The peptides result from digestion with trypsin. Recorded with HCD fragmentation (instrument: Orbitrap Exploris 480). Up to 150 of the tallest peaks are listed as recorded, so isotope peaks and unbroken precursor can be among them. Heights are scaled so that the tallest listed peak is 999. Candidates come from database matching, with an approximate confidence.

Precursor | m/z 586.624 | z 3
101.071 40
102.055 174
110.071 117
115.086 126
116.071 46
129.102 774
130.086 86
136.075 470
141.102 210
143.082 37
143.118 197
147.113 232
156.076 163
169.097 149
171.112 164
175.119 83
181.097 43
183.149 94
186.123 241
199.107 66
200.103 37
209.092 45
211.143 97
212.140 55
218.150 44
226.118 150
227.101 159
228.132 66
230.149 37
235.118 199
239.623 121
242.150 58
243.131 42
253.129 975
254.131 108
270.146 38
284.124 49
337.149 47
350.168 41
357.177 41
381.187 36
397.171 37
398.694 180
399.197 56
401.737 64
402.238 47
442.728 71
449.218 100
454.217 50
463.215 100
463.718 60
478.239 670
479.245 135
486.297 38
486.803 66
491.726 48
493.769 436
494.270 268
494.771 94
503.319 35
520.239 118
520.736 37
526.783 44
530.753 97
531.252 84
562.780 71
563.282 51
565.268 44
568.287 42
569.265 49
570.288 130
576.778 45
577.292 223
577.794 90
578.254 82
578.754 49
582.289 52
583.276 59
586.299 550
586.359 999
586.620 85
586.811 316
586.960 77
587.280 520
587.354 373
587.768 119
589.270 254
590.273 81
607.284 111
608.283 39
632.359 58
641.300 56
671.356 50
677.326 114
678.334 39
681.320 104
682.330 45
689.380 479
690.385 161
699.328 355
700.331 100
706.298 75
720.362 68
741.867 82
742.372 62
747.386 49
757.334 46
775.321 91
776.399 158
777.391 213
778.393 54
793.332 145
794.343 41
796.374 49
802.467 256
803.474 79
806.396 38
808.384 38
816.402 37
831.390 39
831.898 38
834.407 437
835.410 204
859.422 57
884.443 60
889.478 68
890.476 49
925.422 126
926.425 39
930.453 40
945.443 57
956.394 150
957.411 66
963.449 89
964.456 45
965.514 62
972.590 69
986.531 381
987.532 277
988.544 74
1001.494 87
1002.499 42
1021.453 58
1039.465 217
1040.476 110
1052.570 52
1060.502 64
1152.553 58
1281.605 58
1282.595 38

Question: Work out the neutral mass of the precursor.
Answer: 1756.850 Da, obtained as 3 × (m/z − 1.00728).

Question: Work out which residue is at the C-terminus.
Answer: That is lysine (K).

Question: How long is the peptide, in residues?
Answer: 15 residues long.

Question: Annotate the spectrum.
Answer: 129.10 [y1-18], 689.38 [y6], 136.08 [imm(Y)], 802.47 [y7], 147.11 [y1], 102.06 [imm(E)], 690.39 [y6+i], 956.39 [b8], 793.33 [b7], 775.32 [b7-18], 130.09 [y1-17], 586.62 [prec(3+)], 741.87 [b13(2+)], 803.47 [y7+i], 706.30 [b6], 401.74 [y7(2+)], 965.51 [y8], 742.37 [b13(2+)+i], 632.36 [y5], 212.14 [b2-64], 582.29 [y10-18(2+)], 1052.57 [y9], 402.24 [y7(2+)+i], 526.78 [y9(2+)], 794.34 [b7+i], 806.40 [b14(2+)], 486.30 [y4-17], 397.17 [b7(2+)], 503.32 [y4]

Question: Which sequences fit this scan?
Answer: M(ox)KETAESYLGEKVEK, almost certain, 99%
Another precursor seems to contribute: GKPLVEQMAAK, 2+, precursor 586.33. Ions: 186.12 [b2], 218.15 [y2], 677.33 [y6], 776.40 [y7], 889.48 [y8], 986.53 [y9]